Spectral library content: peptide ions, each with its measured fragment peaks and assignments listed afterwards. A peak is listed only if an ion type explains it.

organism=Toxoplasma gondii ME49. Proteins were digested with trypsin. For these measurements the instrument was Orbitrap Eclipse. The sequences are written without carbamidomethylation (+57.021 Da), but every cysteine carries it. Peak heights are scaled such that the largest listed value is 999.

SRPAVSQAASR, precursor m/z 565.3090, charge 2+
<pre>
158.09, int 33 "y(1)-NH3";
169.10, int 27 "int(PA)";
175.12, int 100 "y(1)";
227.11, int 429 "b(2)-NH3";
244.14, int 266 "b(2)";
245.12, int 56 "y(2)-NH3";
399.22, int 58 "b(8) 2+";
434.74, int 29 "b(9) 2+";
443.74, int 234 "y(9) 2+";
511.30, int 27 "b(5)";
513.28, int 39 "y(10)-NH3 2+";
521.79, int 33 "y(10) 2+";
532.28, int 26 "y(5)";
556.30, int 199 "p-H2O 2+";
598.34, int 22 "b(6)";
619.32, int 79 "y(6)";
718.38, int 65 "y(7)";
726.39, int 57 "b(7)";
789.42, int 54 "y(8)";
797.43, int 79 "b(8)";
840.47, int 28 "a(9)";
868.46, int 171 "b(9)";
869.45, int 25 "y(9)-NH3";
886.47, int 999 "y(9)";
955.50, int 78 "b(10)"
</pre>
Assignment confidence: 99%

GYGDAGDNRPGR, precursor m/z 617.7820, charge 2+
<pre>
112.09, int 26 "imm. R-NH3";
136.08, int 116 "imm. Y";
175.12, int 81 "y(1)";
193.10, int 254 "a(2)";
221.09, int 83 "b(2)";
244.09, int 32 "int(GDA)";
278.11, int 59 "b(3)";
329.19, int 321 "y(3)";
386.20, int 28 "y(7) 2+";
393.14, int 49 "b(4)";
413.20, int 23 "y(8)-NH3 2+";
421.71, int 999 "y(8) 2+";
464.18, int 38 "b(5)";
470.71, int 27 "y(9)-NH3 2+";
479.23, int 45 "y(9) 2+";
507.74, int 111 "y(10) 2+";
582.31, int 82 "y(5)-NH3";
589.27, int 48 "y(11) 2+";
599.34, int 205 "y(5)";
608.77, int 332 "p-H2O 2+";
609.26, int 160 "p-NH3 2+";
636.23, int 78 "b(7)";
697.33, int 28 "y(6)-NH3";
754.36, int 134 "y(7)-NH3";
771.39, int 42 "y(7)";
825.39, int 86 "y(8)-NH3";
906.37, int 131 "b(9)";
940.42, int 66 "y(9)-NH3";
997.44, int 182 "y(10)-NH3";
1014.47, int 39 "y(10)";
1060.44, int 56 "b(11)"
</pre>
Assignment confidence: 99%

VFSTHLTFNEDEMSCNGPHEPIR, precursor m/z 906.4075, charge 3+
<pre>
110.07, int 221 "imm. H";
120.08, int 301 "imm. F";
175.12, int 355 "y(1)";
219.15, int 321 "a(2)";
223.16, int 100 "int(HL-CO)";
239.11, int 112 "int(TH)";
244.09, int 93 "int(NE)";
247.14, int 233 "b(2)";
251.15, int 139 "int(HL)";
326.15, int 112 "int(STH)";
374.71, int 116 "y(6) 2+";
385.26, int 999 "y(3)";
514.30, int 359 "y(4)";
540.27, int 116 "y(9) 2+";
544.29, int 168 "a(5)";
554.28, int 123 "b(5)-H2O";
572.28, int 240 "b(5)";
583.78, int 113 "y(10) 2+";
584.27, int 145 "y(10) 2+ isotope";
649.30, int 93 "y(11) 2+";
649.80, int 96 "y(11) 2+ isotope";
651.36, int 107 "y(5)";
685.37, int 242 "b(6)";
705.31, int 104 "y(12)-NH3 2+";
748.41, int 395 "y(6)";
786.41, int 176 "b(7)";
805.43, int 450 "y(7)";
892.88, int 99 "y(15) 2+";
900.74, int 212 "p-NH3 3+";
919.48, int 301 "y(8)";
933.48, int 99 "b(8)";
934.49, int 104 "b(8) isotope";
1016.93, int 146 "y(17) 2+";
1064.97, int 105 "y(18)-NH3 2+";
1065.46, int 155 "y(18)-NH3 2+ isotope";
1079.51, int 300 "y(9)";
1149.51, int 119 "y(10)-NH3";
1150.51, int 131 "y(10)-NH3 isotope";
1166.54, int 551 "y(10)";
1176.56, int 108 "b(10)";
1291.59, int 118 "b(11)";
1297.58, int 226 "y(11)";
1298.58, int 267 "y(11) isotope";
1420.64, int 190 "b(12)";
1421.65, int 241 "b(12) isotope"
</pre>
Assignment confidence: 99%

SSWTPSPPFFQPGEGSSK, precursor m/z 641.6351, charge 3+
<pre>
120.08, int 384 "imm. F";
129.10, int 58 "y(1)-H2O";
147.11, int 42 "y(1)";
157.10, int 43 "int(PS-CO)";
159.09, int 276 "imm. W";
167.08, int 39 "int(PS-H2O)";
175.07, int 45 "b(2)";
185.09, int 44 "int(PS)";
199.11, int 41 "int(TP)";
245.13, int 51 "int(PF)";
276.13, int 68 "int(FQ)";
288.13, int 74 "int(WT)";
331.16, int 165 "y(7) 2+";
342.18, int 66 "int(PPF)";
343.14, int 124 "b(3)-H2O";
361.15, int 46 "b(3)";
378.20, int 101 "y(4)";
386.18, int 45 "y(8)-H2O 2+";
462.20, int 99 "b(4)";
564.26, int 92 "y(6)";
617.31, int 119 "int(PPFFQ)";
628.28, int 89 "b(6)-H2O";
630.80, int 48 "y(12)-NH3 2+";
639.31, int 487 "y(12) 2+";
639.81, int 545 "y(12) 2+ isotope";
643.30, int 72 "y(7)-H2O";
661.31, int 999 "y(7)";
771.35, int 41 "y(8)-H2O";
772.35, int 155 "y(8)-NH3";
773.37, int 60 "y(15)-NH3 2+";
936.45, int 92 "y(9)";
987.45, int 80 "b(9)";
1180.56, int 115 "y(11)";
1181.57, int 117 "y(11) isotope";
1277.61, int 44 "y(12)"
</pre>
Assignment confidence: 99%

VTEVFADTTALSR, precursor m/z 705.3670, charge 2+
<pre>
102.05, int 24 "imm. E";
120.08, int 93 "imm. F";
173.13, int 98 "a(2)";
175.12, int 57 "y(1)";
183.11, int 210 "b(2)-H2O";
201.12, int 137 "b(2)";
213.09, int 34 "int(TE-H2O)";
229.12, int 39 "int(EV)";
231.10, int 91 "int(TE)";
262.15, int 49 "y(2)";
312.15, int 297 "b(3)-H2O";
318.18, int 35 "int(VFA)";
330.16, int 183 "b(3)";
401.24, int 29 "a(4)";
429.24, int 32 "b(4)";
446.27, int 30 "y(4)";
477.24, int 24 "int(TEVF)";
547.32, int 48 "y(5)";
648.37, int 190 "y(6)";
763.39, int 312 "y(7)";
816.42, int 38 "y(8)-H2O";
834.43, int 526 "y(8)";
963.49, int 40 "y(9)-H2O";
981.50, int 999 "y(9)";
1080.57, int 311 "y(10)";
1191.60, int 29 "y(11)-H2O";
1209.61, int 240 "y(11)";
1310.66, int 44 "y(12)"
</pre>
Assignment confidence: 99%

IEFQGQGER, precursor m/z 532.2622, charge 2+
<pre>
84.04, int 46 "imm. E-H2O";
86.10, int 508 "imm. L/I";
101.07, int 57 "imm. Q";
102.05, int 49 "imm. E";
120.08, int 238 "imm. F";
175.12, int 106 "y(1)";
186.09, int 18 "int(QG)";
187.07, int 17 "int(GE)";
215.14, int 406 "a(2)";
243.13, int 391 "b(2)";
276.13, int 87 "int(FQ)";
304.16, int 20 "y(2)";
328.66, int 22 "y(6)-H2O 2+";
337.66, int 23 "y(6) 2+";
361.18, int 90 "y(3)";
387.17, int 25 "int(EFQ-H2O)";
390.20, int 24 "b(3)";
402.68, int 25 "y(7)-NH3 2+";
405.18, int 51 "int(EFQ)";
411.20, int 50 "y(7) 2+";
523.26, int 66 "p-H2O 2+";
529.24, int 31 "y(5)-NH3";
546.26, int 586 "y(5)";
656.31, int 22 "y(6)-H2O";
657.30, int 115 "y(6)-NH3";
674.32, int 326 "y(6)";
804.36, int 44 "y(7)-NH3";
821.39, int 999 "y(7)";
932.42, int 65 "y(8)-H2O";
933.41, int 25 "y(8)-NH3";
950.43, int 370 "y(8)"
</pre>
Assignment confidence: 99%